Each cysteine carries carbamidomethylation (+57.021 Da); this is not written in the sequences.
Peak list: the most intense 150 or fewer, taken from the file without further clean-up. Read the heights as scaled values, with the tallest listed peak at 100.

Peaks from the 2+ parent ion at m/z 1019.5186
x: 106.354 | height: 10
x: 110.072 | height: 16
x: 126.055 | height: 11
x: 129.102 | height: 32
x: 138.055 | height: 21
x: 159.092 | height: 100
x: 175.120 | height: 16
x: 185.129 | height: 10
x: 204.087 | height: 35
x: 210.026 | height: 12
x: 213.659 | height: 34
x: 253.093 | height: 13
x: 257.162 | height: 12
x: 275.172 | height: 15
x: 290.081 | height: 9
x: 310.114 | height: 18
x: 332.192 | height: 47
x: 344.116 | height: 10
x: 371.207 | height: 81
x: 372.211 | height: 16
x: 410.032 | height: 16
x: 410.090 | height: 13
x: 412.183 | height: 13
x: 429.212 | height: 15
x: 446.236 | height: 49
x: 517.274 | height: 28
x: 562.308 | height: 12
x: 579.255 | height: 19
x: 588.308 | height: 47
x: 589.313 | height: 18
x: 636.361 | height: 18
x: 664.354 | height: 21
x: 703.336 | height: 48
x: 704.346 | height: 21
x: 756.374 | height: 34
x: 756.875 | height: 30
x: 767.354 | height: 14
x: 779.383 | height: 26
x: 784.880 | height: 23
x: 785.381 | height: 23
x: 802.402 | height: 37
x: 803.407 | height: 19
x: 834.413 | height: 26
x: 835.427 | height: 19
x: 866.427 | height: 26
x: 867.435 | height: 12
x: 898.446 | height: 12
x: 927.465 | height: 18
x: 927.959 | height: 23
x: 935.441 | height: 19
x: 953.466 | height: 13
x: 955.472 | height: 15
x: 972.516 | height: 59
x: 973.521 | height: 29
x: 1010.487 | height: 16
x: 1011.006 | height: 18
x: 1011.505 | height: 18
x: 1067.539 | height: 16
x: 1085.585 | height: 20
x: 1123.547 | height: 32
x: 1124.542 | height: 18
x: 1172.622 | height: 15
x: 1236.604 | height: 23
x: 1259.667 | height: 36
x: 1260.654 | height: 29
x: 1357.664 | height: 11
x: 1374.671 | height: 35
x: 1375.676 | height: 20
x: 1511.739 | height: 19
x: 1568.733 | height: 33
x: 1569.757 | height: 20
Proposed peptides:
1. LAWVGHDSSIGIVDAANGQK (0.99)
Modifications: none
Molecular formula: C89H140N26O29
Monoisotopic mass: 2037.0280 Da
Precursor error: -2.6 ppm
Share of listed intensity explained: 76%
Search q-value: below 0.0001
Protein match: Actin-related protein 2/3 complex subunit (DPMN_024500, A0A9D4RBN6)
Explained peaks: y2 275.172, y3 332.192, y4 446.236, y5 517.274, y6 588.308, y7 703.336, y8 802.402, y10 972.516, y11 1085.585, y12 1172.622, y13 1259.667, y14 1374.671, y15 1511.739, y15(2+) 756.374, y16(2+) 784.880, y17(2+) 834.413, y18(2+) 927.465, b2 185.129, b3 371.207, b6 664.354, b7 779.383, b8 866.427, b11 1123.547, y1-H2O 129.102, y2-H2O 257.162, y4-NH3 429.212, y9-NH3 898.446, y10-NH3 955.472, y14-NH3 1357.664, b9-H2O 935.441, a6 636.361, prec-NH3(2+) 1011.006, int(HD) 253.093, int(GHD) 310.114, imm. H 110.072, imm. W 159.092, b3 isotope 372.211, y6 isotope 589.313, y7 isotope 704.346, y15(2+) isotope 756.875, y16(2+) isotope 785.381, y8 isotope 803.407, b8 isotope 867.435, y18(2+) isotope 927.959, y10 isotope 973.521, prec-NH3(2+) isotope 1011.505, b11 isotope 1124.542, y14 isotope 1375.676

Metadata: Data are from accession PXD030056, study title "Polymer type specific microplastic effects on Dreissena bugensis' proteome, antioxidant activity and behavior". The sample was sourced from Dreissena rostriformis bugensis. Experimental condition: material: digestive gland. The digest was prepared with trypsin. Mass spectrometer: Q Exactive HF-X.